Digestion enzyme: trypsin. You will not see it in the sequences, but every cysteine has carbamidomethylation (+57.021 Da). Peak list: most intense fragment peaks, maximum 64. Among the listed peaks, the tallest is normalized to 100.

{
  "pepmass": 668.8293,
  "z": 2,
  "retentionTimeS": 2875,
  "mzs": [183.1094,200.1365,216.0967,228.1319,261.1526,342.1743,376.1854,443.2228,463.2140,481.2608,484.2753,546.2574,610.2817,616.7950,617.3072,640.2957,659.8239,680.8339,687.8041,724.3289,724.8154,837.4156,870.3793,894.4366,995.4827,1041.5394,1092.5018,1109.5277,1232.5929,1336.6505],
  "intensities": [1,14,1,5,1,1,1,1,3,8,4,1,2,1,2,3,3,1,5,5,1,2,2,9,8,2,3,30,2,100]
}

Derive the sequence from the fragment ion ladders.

Precursor m/z = 668.8293, charge = 2+, neutral mass = 1335.644 Da.

Here is the y series, read from the C-terminus and starting from water plus a proton (19.018):
y2 261.1526: +242.1348 = a gap consistent with E + L/I, or K + N
y3 376.1854: +115.0328 = D
y4 463.2140: +87.0286 = S
y5 610.2817: +147.0677 = F
y6 724.3289: +114.0472 = N
y7 837.4156: +113.0867 = L/I
y8 894.4366: +57.0210 = G
y9 995.4827: +101.0461 = T
y10 1109.5277: +114.0450 = N
Spacing between the final y ion and MH+: 227.12 = a gap consistent with A + R, or L/I + N, or Q + V

Take a proton (1.007) as the start and read the b series from the N-terminus:
b2 228.1319: +227.1246 = a gap consistent with A + R, or L/I + N, or Q + V
b3 342.1743: +114.0424 = N
b4 443.2228: +101.0485 = T

These steps get as far as [227.1246]NTGLNFSD[242.1348], leaving the gaps open. Leu and Ile weigh the same, so both are written L.

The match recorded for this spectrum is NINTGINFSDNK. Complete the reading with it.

NI weighs 227.127, for the gap of 227.1246.
NK weighs 242.138, for the gap of 242.1348.
Its calculated mass is 1335.642 Da, and the precursor gives 1335.644.

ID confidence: near certain
Fragment annotation:
ion	m/z
precursor	1336.6505
y(10)	1109.5277
a(2)	200.1365
y(8)	894.4366
y(9)	995.4827
b(2)	228.1319
y(6)	724.3289
precursor-H2O(2+)	659.8239
y(10)-NH3	1092.5018
y(4)	463.2140
y(5)	610.2817
y(7)	837.4156
y(2)	261.1526
b(4)	443.2228
b(3)	342.1743
y(10)-H2O(2+)	546.2574
y(3)	376.1854